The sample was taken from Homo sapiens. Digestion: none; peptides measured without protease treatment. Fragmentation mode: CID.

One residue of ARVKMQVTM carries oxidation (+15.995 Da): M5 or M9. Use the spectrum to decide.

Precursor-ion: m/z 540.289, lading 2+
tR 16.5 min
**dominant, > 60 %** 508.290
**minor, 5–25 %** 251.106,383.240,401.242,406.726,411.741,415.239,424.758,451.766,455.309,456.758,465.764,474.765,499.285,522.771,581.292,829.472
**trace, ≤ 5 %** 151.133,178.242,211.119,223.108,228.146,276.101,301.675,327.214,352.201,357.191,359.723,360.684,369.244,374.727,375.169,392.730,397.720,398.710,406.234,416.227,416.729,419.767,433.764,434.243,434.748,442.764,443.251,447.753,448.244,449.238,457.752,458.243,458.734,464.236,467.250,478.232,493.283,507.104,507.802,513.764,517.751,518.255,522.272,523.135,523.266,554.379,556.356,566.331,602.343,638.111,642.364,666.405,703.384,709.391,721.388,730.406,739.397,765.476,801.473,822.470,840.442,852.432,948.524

The modification is placed on M5, which gives ARVKM(ox)QVTM. The observation of b7^2 at 415.239, b8^2 at 465.764 and b7 at 829.472 is consistent with M5 and inconsistent with M9.

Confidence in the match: confident
Peak identities: 251.106 is y2, 478.232 is y4, 852.432 is y7, 228.146 is b2, 327.214 is b3, 455.309 is b4, 602.343 is b5, 301.675 is b5^2, 730.406 is b6, 829.472 is b7, 415.239 is b7^2, 465.764 is b8^2, 211.119 is b2-17, 666.405 is b6-64, 357.191 is b6-17^2, 765.476 is b7-64, 406.234 is b7-18^2, 406.726 is b7-17^2, 456.758 is b8-18^2, 801.473 is a7, 508.290 is precursor-64^2, 375.169 is int. M(ox)QV